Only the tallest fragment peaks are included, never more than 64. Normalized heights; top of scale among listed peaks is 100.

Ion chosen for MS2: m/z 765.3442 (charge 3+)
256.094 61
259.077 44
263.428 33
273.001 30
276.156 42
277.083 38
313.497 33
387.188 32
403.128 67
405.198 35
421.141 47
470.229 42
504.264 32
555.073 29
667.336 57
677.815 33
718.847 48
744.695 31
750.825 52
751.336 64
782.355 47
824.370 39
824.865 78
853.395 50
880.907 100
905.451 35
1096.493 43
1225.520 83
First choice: GSEM(ox)ILFM(ox)KEDQADYVEEK (firm, 99%)
PTMs: oxidation on M4 and oxidation on M8 | Calculated mass: 2293.0130 Da | Precursor mass error: -1.0 ppm | Matched intensity: 69% | Cleavages seen: 12 of 18 | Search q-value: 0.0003 | Protein: HSP90-2 (RvY_12993-1, A0A1D1VLC6) | Position in protein: 177-195 | Organism: Ramazzottius varieornatus | Residues the ladder does not order: G1-M4, M8-K9, D11-Q12, E18-K19
Assignments:
256.094 61 b3-H2O
259.077 44 internal-EM(ox)-H2O
263.428 33 ?
273.001 30 ?
276.156 42 y2
277.083 38 internal-EM(ox)
313.497 33 ?
387.188 32 y3-H2O
403.128 67 b4-H2O
405.198 35 y3
421.141 47 b4
470.229 42 b5-CH4SO
504.264 32 y4
555.073 29 ?
667.336 57 y5
677.815 33 ?
718.847 48 ?
744.695 31 ?
750.825 52 y12^2+
751.336 64 ?
782.355 47 y6
824.370 39 y13^2+
824.865 78 ?
853.395 50 y7
880.907 100 y14^2+
905.451 35 ?
1096.493 43 y9
1225.520 83 y10

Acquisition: The study's record names Ramazzottius varieornatus and Hypsibius exemplaris. Experimental condition: material: storage cells; treatment: starved 48 h. Proteins were proteolysed with trypsin. Fragment spectra were generated by HCD and measured on Orbitrap Exploris 480.